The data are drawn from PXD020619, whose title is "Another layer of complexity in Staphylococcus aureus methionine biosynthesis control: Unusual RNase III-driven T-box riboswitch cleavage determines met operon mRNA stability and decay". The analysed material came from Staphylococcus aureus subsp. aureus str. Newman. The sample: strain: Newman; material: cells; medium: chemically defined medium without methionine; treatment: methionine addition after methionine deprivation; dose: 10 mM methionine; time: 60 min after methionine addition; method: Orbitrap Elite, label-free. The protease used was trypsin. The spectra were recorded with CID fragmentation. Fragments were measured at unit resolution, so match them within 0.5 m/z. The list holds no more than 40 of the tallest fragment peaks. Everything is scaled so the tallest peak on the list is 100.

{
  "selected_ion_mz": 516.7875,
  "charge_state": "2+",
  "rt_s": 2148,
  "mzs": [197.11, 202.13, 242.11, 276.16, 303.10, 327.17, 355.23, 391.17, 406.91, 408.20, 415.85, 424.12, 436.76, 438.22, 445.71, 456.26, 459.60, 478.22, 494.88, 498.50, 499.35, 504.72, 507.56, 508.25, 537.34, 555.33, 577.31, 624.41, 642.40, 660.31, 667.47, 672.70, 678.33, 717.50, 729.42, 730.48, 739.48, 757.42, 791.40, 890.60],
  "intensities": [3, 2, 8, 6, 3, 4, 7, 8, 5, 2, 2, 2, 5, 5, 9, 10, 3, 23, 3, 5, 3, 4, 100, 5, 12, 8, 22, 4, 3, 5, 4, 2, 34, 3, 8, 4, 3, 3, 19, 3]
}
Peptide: AAVLTVSDTR, confident, 99%
Modified residues: none; Formula: C43H77N13O16; Calculated monoisotopic mass: 1031.5611 Da; Precursor error: -0.7 ppm; Explained intensity: 83%; Bonds covered: 7 of 9; Protein match: Molybdenum cofactor biosynthesis protein B (moaB, P65406); Protein positions: 15-24
Peak annotations: 242.11 -> b3 | 276.16 -> y2 | 327.17 -> a4 | 355.23 -> b4 | 391.17 -> y3 | 438.22 -> b5-H2O | 445.71 -> y8++ | 456.26 -> b5 | 478.22 -> y4 | 507.56 -> precursor-H2O++ | 537.34 -> b6-H2O | 555.33 -> b6 | 577.31 -> y5 | 624.41 -> b7-H2O | 642.40 -> b7 | 660.31 -> y6-H2O | 678.33 -> y6 | 729.42 -> a8 | 739.48 -> b8-H2O | 757.42 -> b8 | 791.40 -> y7 | 890.60 -> y8